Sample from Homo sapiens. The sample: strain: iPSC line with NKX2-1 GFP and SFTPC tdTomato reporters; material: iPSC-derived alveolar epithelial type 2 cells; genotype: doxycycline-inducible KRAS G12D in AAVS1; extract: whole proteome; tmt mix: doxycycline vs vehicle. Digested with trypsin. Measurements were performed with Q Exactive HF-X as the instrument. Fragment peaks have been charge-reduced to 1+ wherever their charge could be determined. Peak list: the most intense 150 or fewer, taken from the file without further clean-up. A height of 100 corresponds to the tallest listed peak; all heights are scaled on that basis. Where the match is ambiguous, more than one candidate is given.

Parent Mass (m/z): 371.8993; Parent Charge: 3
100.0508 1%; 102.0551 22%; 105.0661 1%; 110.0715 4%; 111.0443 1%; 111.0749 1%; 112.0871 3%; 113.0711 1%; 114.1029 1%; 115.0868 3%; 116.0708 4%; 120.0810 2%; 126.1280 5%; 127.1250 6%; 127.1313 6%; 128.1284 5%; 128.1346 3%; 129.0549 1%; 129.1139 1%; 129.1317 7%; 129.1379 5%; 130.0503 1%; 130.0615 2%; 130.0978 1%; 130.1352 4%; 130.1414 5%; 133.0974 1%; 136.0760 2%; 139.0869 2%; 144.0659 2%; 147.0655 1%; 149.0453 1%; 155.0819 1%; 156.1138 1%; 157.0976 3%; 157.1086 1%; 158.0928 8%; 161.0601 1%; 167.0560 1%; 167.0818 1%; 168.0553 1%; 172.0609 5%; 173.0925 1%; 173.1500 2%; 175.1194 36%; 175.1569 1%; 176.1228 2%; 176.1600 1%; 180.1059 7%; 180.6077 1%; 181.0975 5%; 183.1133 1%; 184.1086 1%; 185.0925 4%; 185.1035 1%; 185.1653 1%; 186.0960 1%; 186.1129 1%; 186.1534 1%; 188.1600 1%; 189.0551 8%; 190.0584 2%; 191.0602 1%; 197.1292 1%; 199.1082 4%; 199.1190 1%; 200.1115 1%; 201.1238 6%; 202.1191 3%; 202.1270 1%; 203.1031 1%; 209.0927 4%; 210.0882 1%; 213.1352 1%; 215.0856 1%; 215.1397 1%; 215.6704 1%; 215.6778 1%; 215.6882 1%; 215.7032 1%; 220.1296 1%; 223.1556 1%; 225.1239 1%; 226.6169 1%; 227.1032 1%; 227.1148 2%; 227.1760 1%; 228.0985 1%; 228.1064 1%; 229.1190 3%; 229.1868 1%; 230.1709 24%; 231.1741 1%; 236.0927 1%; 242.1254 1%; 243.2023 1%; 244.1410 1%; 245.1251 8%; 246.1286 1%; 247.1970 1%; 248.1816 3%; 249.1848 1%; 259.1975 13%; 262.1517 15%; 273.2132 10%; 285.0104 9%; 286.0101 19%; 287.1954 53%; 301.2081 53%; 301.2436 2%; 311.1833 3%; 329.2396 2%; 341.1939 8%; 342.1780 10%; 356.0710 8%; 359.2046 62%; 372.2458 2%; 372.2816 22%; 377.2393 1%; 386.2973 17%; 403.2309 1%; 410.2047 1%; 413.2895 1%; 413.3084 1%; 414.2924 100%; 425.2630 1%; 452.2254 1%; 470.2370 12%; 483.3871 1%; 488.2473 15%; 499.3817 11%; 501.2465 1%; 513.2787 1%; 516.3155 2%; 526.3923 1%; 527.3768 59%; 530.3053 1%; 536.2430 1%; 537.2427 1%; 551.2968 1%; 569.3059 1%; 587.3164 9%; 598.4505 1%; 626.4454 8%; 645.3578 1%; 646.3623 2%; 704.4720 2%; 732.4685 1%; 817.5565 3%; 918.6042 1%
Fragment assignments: 102.06 [Imm-E] | 112.09 [Imm-R-NH3] | 126.13 [tag reporter] | 127.13 [tag reporter] | 127.13 [tag reporter] | 128.13 [tag reporter] | 128.13 [tag reporter] | 129.11 [Imm-R] | 129.13 [tag reporter] | 129.14 [tag reporter] | 130.14 [tag reporter] | 130.14 [tag reporter] | 157.10 [int PS-CO] | 157.11 [y(1)-H2O] | 158.09 [y(1)-NH3] | 167.08 [int PS-H2O] | 175.12 [y(1)] | 176.12 [y(1) isotope] | 180.11 [y(3)++] | 180.61 [y(3)++ isotope] | 185.09 [int PS] | 186.10 [int PS isotope] | 199.11 [int EP-CO] | 200.11 [int EP-CO isotope] | 201.12 [int VE-CO] | 202.13 [int VE-CO isotope] | 209.09 [int EP-H2O] | 227.10 [int EP] | 227.18 [int LI] | 229.12 [int VE] | 230.17 [whole tag] | 231.17 [whole tag isotope] | 244.14 [y(2)-H2O] | 245.13 [y(2)-NH3] | 246.13 [y(2)-NH3 isotope] | 262.15 [y(2)] | 273.21 [a(1)] | 301.21 [b(1)] | 341.19 [y(3)-H2O] | 342.18 [y(3)-NH3] | 359.20 [y(3)] | 386.30 [a(2)] | 414.29 [b(2)] | 470.24 [y(4)-H2O] | 488.25 [y(4)] | 499.38 [a(3)] | 527.38 [b(3)] | 569.31 [y(5)-H2O] | 587.32 [y(5)] | 598.45 [a(4)] | 626.45 [b(4)]
Sequence: (tmt)-ALIVEPSR (prob. 0.99)
Elemental formula: C47[13C]4H89N12[15N]O14 | Calculated monoisotopic mass: 1112.6756 Da | Error: +0.4 ppm | Intensity explained: 71% | Backbone bonds with an ion: 7 of 7 | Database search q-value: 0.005 | Taxon: Homo sapiens | Stretches of unproven order: none